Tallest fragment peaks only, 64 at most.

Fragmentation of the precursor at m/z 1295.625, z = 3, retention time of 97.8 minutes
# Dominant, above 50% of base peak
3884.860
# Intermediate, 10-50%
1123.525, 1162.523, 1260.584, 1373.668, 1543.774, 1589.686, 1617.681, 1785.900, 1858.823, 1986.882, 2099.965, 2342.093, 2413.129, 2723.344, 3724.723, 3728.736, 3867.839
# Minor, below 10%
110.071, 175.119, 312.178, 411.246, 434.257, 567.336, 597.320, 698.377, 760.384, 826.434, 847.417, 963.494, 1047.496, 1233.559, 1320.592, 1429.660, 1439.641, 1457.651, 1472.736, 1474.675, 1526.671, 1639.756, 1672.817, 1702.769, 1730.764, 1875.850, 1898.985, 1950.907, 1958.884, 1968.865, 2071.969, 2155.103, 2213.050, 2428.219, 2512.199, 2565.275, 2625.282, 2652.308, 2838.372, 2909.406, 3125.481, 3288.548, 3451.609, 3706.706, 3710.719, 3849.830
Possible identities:
- (+304.21)-EYYSEADASHC(+57.02)IQQILEAVLHC(+57.02)HQMGVVHR: 99%
Molecular formula: C161[13C]7H259N47[15N]2O51S3 | Intensity explained: 87% | Backbone bonds with an ion: 28 of 29 | Neutral mass: 3883.853 Da | Order taken from the database: G26-V27
Peak annotations: 175.12 y1 | 312.18 y2 | 411.25 y3 | 567.34 y5 | 698.38 y6 | 826.43 y7 | 963.49 y8 | 1123.53 y9 | 1260.58 y10 | 1373.67 y11 | 1472.74 y12 | 1543.77 y13 | 1672.82 y14 | 1785.90 y15 | 1898.99 y16 | 2155.10 y18 | 2428.22 y20 | 2565.28 y21 | 2652.31 y22 | 2723.34 y23 | 2838.37 y24 | 2909.41 y25 | 3125.48 y27 | 3288.55 y28 | 3451.61 y29 | 434.26 b1 | 597.32 b2 | 760.38 b3 | 847.42 b4 | 1047.50 b6 | 1162.52 b7 | 1233.56 b8 | 1320.59 b9 | 1457.65 b10 | 1617.68 b11 | 1730.76 b12 | 1858.82 b13 | 1986.88 b14 | 2099.97 b15 | 2213.05 b16 | 2342.09 b17 | 2413.13 b18 | 2512.20 b19 | 2625.28 b20 | 3710.72 b29 | 1439.64 b10-H2O | 1968.87 b14-H2O | 1429.66 a10 | 1589.69 a11 | 1702.77 a12 | 1958.88 a14 | 2071.97 a15 | 3884.86 precursor | 110.07 imm. H

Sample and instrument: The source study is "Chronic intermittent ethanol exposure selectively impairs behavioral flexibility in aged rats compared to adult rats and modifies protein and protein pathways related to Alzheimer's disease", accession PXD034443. Organism of origin: Rattus norvegicus. The sample: material: hippocampus; time: young adult (8 weeks old at start); tmt mix: ethanol gavage and water gavage rats; fraction: 9. Digestion of the proteins employed trypsin. The peptides were measured on Q Exactive HF.